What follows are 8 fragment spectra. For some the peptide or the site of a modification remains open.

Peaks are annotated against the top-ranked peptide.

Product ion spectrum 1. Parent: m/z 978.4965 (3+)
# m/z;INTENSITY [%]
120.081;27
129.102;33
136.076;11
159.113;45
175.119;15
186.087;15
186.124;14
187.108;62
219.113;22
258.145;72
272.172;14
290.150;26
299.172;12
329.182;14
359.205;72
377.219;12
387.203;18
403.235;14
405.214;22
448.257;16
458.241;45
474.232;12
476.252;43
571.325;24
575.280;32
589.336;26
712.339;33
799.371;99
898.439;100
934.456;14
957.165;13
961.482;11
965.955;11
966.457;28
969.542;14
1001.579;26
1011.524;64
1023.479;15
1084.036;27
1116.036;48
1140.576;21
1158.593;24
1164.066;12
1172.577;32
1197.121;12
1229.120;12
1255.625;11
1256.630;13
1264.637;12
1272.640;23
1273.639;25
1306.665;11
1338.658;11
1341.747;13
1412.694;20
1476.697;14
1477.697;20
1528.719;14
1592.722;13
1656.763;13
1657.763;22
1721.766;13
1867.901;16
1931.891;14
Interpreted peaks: no ion series assigned
Possible identities: no confident match

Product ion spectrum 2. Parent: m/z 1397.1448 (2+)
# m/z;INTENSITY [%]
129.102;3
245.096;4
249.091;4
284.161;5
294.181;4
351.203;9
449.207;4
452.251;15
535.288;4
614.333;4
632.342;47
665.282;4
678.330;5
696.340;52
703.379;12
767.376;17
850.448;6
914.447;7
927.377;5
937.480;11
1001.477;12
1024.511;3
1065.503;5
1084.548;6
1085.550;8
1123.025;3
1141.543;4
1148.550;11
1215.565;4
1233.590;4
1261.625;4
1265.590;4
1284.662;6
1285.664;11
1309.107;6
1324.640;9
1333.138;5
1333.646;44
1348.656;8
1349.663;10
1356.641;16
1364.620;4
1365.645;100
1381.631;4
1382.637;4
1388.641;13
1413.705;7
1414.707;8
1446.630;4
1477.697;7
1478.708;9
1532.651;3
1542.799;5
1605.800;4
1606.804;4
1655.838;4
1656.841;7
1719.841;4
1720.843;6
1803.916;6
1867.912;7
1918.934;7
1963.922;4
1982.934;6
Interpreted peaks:
  294.181 y2 +FK
  351.203 y3 +G
  452.251 y4 +T
  696.340 y6 +PM(ox)
  767.376 y7 +A
  914.447 y8 +F
  1001.477 y9 +S
  1148.550 y10 +F
  1261.625 y11 +L
  1348.656 y12 +S
  1477.697 y13 +E
  1605.800 y14 +K
  1719.841 y15 +N
  449.207 b4
  665.282 b6 +TD
  927.377 b8 +FD
  1532.651 b13
  129.102 y1-H2O
  535.288 y5-CH4SO
  632.342 y6-CH4SO
  678.330 y6-H2O
  703.379 y7-CH4SO
  850.448 y8-CH4SO
  937.480 y9-CH4SO
  1084.548 y10-CH4SO
  1284.662 y12-CH4SO
  1413.705 y13-CH4SO
  1655.838 y15-CH4SO
  1963.922 y17-H2O
  284.161 b3-H2O
  1381.631 b12-CH4SO
  1388.641 precursor-NH3(2+)
  1085.550 y10-CH4SO isotope
  1349.663 y12 isotope
  1382.637 b12-CH4SO isotope
  1414.707 y13-CH4SO isotope
  1478.708 y13 isotope
  1606.804 y14 isotope
  1656.841 y15-CH4SO isotope
  1720.843 y15 isotope
Possible identities:
#1 ISTM(ox)TDFDFNKESLFSFAPM(ox)TGFK [secure, 99%]
Modified residues: oxidation on M4 and oxidation on M20; Molecular formula: C127H185N27O40S2; Intensity explained: 57%

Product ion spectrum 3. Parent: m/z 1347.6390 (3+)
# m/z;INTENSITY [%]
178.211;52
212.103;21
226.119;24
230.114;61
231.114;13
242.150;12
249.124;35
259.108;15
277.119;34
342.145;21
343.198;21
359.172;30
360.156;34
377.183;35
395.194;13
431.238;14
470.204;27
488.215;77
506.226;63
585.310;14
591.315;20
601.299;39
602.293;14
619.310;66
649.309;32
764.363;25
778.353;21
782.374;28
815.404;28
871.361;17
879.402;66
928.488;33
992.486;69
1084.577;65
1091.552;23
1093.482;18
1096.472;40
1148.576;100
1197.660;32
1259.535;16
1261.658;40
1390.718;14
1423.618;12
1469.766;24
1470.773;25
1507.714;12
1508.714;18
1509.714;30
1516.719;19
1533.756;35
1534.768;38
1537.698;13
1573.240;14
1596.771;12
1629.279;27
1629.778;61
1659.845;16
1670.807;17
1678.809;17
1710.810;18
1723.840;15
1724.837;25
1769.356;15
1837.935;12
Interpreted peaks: no ion series assigned
Possible identities: none found

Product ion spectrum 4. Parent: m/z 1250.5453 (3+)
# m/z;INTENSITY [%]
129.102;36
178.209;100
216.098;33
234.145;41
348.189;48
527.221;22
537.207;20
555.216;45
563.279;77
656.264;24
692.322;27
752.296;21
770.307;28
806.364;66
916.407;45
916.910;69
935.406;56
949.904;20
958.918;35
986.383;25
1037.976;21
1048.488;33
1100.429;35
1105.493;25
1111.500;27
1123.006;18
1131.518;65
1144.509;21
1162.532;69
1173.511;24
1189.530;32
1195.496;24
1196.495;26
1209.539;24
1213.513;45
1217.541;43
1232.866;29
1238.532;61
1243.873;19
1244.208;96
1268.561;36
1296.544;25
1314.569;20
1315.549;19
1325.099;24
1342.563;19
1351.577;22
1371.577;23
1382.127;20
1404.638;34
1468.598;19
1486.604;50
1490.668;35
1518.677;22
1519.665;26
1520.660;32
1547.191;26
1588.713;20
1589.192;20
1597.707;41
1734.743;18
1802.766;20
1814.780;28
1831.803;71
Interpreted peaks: no ion series assigned
Possible identities: no confident match

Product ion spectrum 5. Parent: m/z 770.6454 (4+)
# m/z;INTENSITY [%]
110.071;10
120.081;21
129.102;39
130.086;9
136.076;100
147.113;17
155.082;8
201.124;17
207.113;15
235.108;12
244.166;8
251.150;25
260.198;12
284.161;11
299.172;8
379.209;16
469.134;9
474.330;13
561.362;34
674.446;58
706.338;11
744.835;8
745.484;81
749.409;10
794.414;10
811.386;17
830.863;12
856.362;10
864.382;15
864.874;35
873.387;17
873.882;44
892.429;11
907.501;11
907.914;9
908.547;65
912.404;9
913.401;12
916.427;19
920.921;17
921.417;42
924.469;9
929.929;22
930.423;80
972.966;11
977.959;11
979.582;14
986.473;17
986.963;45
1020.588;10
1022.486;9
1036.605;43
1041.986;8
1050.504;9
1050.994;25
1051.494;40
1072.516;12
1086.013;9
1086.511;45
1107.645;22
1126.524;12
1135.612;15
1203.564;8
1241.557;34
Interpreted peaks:
  147.113 y1 +K
  260.198 y2 +I
  474.330 y4 +TL
  561.362 y5 +S
  674.446 y6 +I
  745.484 y7 +A
  908.547 y8 +Y
  979.582 y9 +A
  1036.605 y10 +G
  1107.645 y11 +A
  251.150 b2 +IH
  379.209 b3 +Q
  892.429 b8
  873.882 b16(2+)
  930.423 b17(2+) +L
  986.963 b18(2+) +L
  1022.486 b19(2+) +A
  1050.994 b20(2+) +G
  1086.511 b21(2+) +A
  1203.564 b23(2+) +YA
  129.102 y1-H2O
  130.086 y1-NH3
  864.874 b16-H2O(2+)
  921.417 b17-H2O(2+)
  977.959 b18-H2O(2+)
  1041.986 b20-H2O(2+)
  201.124 int SL
  207.113 int AY-CO
  235.108 int AY
  110.071 immonium H
  136.076 immonium Y
  1051.494 b20(2+) isotope
Possible identities:
#1 IHQNNGLDTENNHN(deam)GSLLAGAYAISTLIK [uncertain, 40%]
#2 IHQNN(deam)GLDTENNHNGSLLAGAYAISTLIK [outside chance, 15%]
#3 IHQNNGLDTEN(deam)NHNGSLLAGAYAISTLIK [outside chance, 15%]
#4 IHQNNGLDTENN(deam)HNGSLLAGAYAISTLIK [outside chance, 15%]

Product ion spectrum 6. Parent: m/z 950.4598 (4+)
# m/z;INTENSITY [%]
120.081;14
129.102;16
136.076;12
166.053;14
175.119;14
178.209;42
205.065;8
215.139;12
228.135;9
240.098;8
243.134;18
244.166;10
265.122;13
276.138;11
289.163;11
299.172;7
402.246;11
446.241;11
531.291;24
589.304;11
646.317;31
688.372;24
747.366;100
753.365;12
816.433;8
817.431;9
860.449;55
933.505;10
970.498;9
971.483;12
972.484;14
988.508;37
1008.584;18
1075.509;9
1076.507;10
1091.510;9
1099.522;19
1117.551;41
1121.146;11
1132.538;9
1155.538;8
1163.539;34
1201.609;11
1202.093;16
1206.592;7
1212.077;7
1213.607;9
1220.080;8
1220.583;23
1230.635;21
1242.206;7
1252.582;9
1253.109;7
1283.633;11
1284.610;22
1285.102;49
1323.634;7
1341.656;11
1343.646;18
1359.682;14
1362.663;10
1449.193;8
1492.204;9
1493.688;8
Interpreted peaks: no ion series assigned
Possible identities: not identified

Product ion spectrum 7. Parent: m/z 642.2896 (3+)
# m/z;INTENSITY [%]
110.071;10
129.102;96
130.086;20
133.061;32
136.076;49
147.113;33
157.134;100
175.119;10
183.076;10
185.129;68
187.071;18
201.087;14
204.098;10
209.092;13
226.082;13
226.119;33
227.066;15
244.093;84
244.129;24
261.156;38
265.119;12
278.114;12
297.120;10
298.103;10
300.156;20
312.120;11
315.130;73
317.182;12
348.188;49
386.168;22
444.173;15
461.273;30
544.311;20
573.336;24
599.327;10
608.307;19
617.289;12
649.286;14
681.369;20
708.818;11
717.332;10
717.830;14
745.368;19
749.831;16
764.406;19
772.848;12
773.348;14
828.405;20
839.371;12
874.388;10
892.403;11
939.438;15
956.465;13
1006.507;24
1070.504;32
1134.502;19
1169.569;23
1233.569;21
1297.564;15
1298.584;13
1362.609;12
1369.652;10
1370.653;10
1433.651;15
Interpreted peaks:
  147.113 y1 +K
  261.156 y2 +N
  348.188 y3 +S
  461.273 y4 +L
  608.307 y5 +M(ox)
  745.368 y6 +H
  892.403 y7 +M(ox)
  1134.502 y9 +NQ
  1297.564 y10 +Y
  649.286 y10(2+)
  185.129 b2 +IA
  300.156 b3 +D
  129.102 y1-H2O
  130.086 y1-NH3
  244.129 y2-NH3
  544.311 y5-CH4SO
  681.369 y6-CH4SO
  828.405 y7-CH4SO
  874.388 y7-H2O
  956.465 y8-CH4SO
  1070.504 y9-CH4SO
  1233.569 y10-CH4SO
  617.289 y10-CH4SO(2+)
  1362.609 y11-CH4SO
  1433.651 y12-CH4SO
  773.348 b7-H2O
  157.134 a2
  315.130 int ADQ
  386.168 int ADQA
  444.173 int DQAQ(deam)
  110.071 immonium H
  136.076 immonium Y
  1298.584 y10 isotope
Possible identities:
#1 IADQAQ(deam)YNQM(ox)HM(ox)LSNK [uncertain, 50%]
#2 IADQ(deam)AQYNQM(ox)HM(ox)LSNK [uncertain, 45%]

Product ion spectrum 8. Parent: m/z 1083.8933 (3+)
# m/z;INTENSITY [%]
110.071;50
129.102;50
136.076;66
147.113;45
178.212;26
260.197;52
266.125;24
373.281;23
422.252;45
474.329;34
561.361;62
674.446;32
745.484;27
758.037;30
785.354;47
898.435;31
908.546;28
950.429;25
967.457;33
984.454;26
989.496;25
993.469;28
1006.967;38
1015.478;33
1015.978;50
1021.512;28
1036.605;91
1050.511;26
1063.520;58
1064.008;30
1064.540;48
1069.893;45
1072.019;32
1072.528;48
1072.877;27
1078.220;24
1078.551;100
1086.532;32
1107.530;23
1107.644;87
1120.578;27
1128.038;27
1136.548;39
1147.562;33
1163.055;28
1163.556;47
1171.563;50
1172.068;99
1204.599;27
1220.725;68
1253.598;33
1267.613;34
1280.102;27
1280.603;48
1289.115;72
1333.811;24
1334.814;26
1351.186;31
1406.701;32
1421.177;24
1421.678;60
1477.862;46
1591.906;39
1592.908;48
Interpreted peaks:
  147.113 y1 +K
  260.197 y2 +I
  373.281 y3 +L
  474.329 y4 +T
  561.361 y5 +S
  674.446 y6 +I
  745.484 y7 +A
  908.546 y8 +Y
  1036.605 y10 +GA
  1107.644 y11 +A
  1220.725 y12 +L
  1333.811 y13 +L
  1477.862 y15 +GS
  1591.906 y16 +N
  1351.186 y26(2+)
  989.496 y28(3+) +HQ
  1063.520 b9
  1015.478 b18(2+)
  1072.019 b19(2+) +L
  1107.530 b20(2+) +A
  1171.563 b22(2+) +GA
  129.102 y1-H2O
  1406.701 y27-NH3(2+)
  1006.967 b18-NH3(2+)
  1163.055 b22-NH3(2+)
  1280.102 b24-NH3(2+)
  1078.220 precursor-NH3(3+)
  266.125 int HQ
  110.071 immonium H
  136.076 immonium Y
  1015.978 b18(2+) isotope
  1064.540 b9 isotope
  1072.528 b19(2+) isotope
  1163.556 b22-NH3(2+) isotope
  1172.068 b22(2+) isotope
  1280.603 b24-NH3(2+) isotope
  1334.814 y13 isotope
  1592.908 y16 isotope
Possible identities:
#1 (ac)-KIHQNN(deam)GLDTENNHNGSLLAGAYAISTLIK [favoured, 75%]
#2 (ac)-KIHQN(deam)NGLDTENNHNGSLLAGAYAISTLIK [outside chance, 15%]
#3 (ac)-KIHQNNGLDTENNHN(deam)GSLLAGAYAISTLIK [outside chance, 5%]

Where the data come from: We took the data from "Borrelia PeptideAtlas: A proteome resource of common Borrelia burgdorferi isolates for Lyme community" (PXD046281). The sample was prepared from Borreliella burgdorferi. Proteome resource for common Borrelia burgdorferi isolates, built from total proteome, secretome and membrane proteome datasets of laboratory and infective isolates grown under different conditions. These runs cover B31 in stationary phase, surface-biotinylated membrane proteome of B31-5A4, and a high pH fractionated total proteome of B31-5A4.